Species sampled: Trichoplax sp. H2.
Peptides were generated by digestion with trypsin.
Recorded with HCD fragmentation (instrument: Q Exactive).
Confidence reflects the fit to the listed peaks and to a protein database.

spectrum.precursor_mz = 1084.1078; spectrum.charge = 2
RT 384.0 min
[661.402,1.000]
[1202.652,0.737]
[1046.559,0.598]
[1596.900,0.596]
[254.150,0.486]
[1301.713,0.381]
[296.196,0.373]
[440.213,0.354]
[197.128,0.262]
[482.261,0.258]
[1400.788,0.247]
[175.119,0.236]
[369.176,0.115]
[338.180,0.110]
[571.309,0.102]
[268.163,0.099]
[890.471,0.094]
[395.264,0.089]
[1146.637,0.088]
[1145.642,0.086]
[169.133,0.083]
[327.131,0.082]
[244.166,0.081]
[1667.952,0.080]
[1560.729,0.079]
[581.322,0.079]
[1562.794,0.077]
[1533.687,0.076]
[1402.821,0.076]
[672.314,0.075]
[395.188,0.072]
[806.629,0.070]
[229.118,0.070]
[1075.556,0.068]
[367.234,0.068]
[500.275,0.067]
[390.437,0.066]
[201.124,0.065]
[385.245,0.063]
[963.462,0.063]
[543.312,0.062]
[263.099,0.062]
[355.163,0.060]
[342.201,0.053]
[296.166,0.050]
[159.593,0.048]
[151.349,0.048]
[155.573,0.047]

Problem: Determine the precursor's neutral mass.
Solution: Multiplying (m/z − 1.00728) by 2 gives a neutral mass of 2166.201 Da.

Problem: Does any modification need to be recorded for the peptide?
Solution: No modifications to list.

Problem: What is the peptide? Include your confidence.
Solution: ASLIDAPVVVGVGVNDPLLYR [very high]

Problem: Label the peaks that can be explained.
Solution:
* 169.133 = int(PV-CO)
* 175.119 = y1
* 197.128 = int(PV)
* 201.124 = int(SL)
* 229.118 = int(ID)
* 244.166 = a3
* 254.150 = b3-H2O
* 268.163 = int(APV)
* 296.196 = int(PVV)
* 327.131 = int(NDP)
* 338.180 = y2
* 342.201 = int(LID)
* 367.234 = b4-H2O
* 385.245 = b4
* 395.264 = int(PVVV)
* 440.213 = int(NDPL)
* 482.261 = b5-H2O
* 500.275 = b5
* 543.312 = a6
* 571.309 = b6
* 661.402 = y5
* 890.471 = y7
* 1046.559 = y9
* 1145.642 = y10
* 1146.637 = y10 M+1
* 1202.652 = y11
* 1301.713 = y12
* 1400.788 = y13
* 1596.900 = y15
* 1667.952 = y16

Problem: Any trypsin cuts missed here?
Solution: No.